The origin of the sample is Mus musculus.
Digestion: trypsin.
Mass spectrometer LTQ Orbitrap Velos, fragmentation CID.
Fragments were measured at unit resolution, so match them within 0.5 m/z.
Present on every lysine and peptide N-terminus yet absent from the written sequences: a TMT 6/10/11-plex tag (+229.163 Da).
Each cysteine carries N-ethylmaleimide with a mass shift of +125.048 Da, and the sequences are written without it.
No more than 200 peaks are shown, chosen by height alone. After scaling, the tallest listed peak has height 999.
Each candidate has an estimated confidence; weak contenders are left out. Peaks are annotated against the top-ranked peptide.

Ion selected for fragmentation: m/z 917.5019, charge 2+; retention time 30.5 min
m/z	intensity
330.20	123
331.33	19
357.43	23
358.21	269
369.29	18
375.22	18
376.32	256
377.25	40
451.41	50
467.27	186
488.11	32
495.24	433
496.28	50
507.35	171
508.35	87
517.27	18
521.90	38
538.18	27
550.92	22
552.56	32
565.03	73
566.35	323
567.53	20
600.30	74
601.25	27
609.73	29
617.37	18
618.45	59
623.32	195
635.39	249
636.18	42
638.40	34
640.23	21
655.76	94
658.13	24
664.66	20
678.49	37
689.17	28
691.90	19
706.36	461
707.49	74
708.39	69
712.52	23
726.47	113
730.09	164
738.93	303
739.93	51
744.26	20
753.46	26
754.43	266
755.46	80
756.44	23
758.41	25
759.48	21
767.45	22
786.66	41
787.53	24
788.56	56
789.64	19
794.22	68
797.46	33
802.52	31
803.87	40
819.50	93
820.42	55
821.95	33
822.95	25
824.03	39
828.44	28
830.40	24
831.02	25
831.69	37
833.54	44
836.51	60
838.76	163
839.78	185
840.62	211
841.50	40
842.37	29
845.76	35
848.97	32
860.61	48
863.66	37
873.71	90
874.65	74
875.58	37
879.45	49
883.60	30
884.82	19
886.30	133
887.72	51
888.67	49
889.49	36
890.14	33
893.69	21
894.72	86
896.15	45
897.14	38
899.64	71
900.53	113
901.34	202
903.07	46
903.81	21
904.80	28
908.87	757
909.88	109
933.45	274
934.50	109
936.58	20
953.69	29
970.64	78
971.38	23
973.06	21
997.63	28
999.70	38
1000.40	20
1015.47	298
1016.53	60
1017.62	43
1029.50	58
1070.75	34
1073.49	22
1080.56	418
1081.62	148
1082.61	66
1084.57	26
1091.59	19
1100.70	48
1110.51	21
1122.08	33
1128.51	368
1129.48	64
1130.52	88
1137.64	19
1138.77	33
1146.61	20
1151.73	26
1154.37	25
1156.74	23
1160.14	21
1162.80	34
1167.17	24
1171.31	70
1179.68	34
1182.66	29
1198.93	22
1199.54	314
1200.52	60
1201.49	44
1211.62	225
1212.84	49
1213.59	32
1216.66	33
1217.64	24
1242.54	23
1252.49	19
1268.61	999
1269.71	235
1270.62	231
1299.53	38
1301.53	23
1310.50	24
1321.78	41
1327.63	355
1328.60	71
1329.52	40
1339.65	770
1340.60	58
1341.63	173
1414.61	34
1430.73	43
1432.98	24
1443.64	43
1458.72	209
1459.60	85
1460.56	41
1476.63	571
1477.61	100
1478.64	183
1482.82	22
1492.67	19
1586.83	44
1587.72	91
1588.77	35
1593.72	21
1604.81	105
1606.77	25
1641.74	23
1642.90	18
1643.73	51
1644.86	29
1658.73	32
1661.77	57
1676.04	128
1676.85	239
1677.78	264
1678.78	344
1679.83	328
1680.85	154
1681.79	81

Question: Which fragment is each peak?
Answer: y1 +K 376.32 | y2 +M 507.35 | y3 +Q 635.39 | y4 +A 706.36 | y5 +I 819.50 | y6 +N 933.45 | y7 +F 1080.56 | y8 +M 1211.62 | y9 +G 1268.61 | y10 +A 1339.65 | y11 +H 1476.63 | y11++ 738.93 | b1 +Q 358.21 | b2 +H 495.24 | b3 +A 566.35 | b4 +G 623.32 | b5 +M 754.43 | b6 +F 901.34 | b7 +N 1015.47 | b8 +I 1128.51 | b9 +A 1199.54 | b10 +Q 1327.63 | b11 +M 1458.72 | b8-H2O 1110.51 | a1 330.20 | a2 467.27 | precursor-H2O++ 908.87 | y1 isotope 377.25 | b2 isotope 496.28 | b3 isotope 567.53 | y4 isotope 707.49 | b5 isotope 755.46 | y5 isotope 820.42 | y6 isotope 934.50 | b7 isotope 1016.53 | y7 isotope 1081.62 | b8 isotope 1129.48 | b9 isotope 1200.52 | y9 isotope 1269.71 | b10 isotope 1328.60 | y10 isotope 1340.60 | b11 isotope 1459.60 | y11 isotope 1477.61

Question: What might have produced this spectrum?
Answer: QHAGMFNIAQMK
Est. probability: 0.99
Alternatives: none found

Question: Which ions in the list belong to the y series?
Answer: y1, y2, y3, y4, y5, y6, y7, y8, y9, y10 and y11.

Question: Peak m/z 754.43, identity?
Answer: Ion: b5. m/z: 754.43. Corresponds to the first 5 residues (QHAGM), charge 1+.

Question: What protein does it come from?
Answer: Molybdenum cofactor biosynthesis protein 1 (Mocs1, Q5RKZ7), residues 365 to 376.

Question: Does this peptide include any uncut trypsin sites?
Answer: No.